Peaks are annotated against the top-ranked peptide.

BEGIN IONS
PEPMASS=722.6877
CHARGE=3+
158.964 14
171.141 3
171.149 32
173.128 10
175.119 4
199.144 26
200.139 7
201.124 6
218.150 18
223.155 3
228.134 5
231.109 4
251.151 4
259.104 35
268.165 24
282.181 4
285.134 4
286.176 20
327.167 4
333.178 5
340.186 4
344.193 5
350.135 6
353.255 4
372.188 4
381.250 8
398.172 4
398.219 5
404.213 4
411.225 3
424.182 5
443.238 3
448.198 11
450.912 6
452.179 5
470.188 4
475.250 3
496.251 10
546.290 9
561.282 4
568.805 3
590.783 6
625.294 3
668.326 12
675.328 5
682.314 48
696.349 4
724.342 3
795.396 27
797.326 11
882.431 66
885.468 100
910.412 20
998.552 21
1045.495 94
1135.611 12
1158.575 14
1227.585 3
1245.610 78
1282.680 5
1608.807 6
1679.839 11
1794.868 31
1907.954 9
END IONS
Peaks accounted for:
y2: 218.150
y3: 333.178
y4: 404.213
y5: 475.250
y6: 546.290
y7: 675.328
y9: 885.468
y9(2+): 443.238
y10: 998.552
y11: 1135.611
y12: 1282.680
y14: 1608.807
y15: 1679.839
y16: 1794.868
y17: 1907.954
b3: 259.104
b4: 372.188
y2-H2O: 200.139
y2-NH3: 201.124
b5-NH3: 470.188
a3: 231.109
a4: 344.193
PLE internal: 340.186
DAY internal: 350.135
AYY internal: 398.172
FHI internal: 398.219
PLEA internal: 411.225
YFH internal: 448.198
YFHI internal: 561.282
ID: SGNLDAYYFHIPLEAAADAK
Assignment confidence: secure
Other candidates: none in contention
Explained intensity: 37%; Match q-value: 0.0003; Neutral mass: 2165.041 Da; Order not shown by the fragments: S1-N3, P12-L13, A19-K20

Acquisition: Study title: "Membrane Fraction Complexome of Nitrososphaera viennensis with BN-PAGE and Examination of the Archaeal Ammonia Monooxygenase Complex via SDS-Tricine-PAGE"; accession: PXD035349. The sample originates from Nitrososphaera viennensis EN76. Experimental condition: strain: EN76; material: membrane fraction; medium: freshwater medium with ammonium chloride and pyruvate; setting: continuous bioreactor culture; extract: n-dodecyl-beta-D-maltoside solubilised membrane proteins, gel bands. Proteins were digested with trypsin. MS instrument: Q Exactive HF. Peaks come from MaxQuant's processed lists, in which most multiply charged fragments are given as 1+.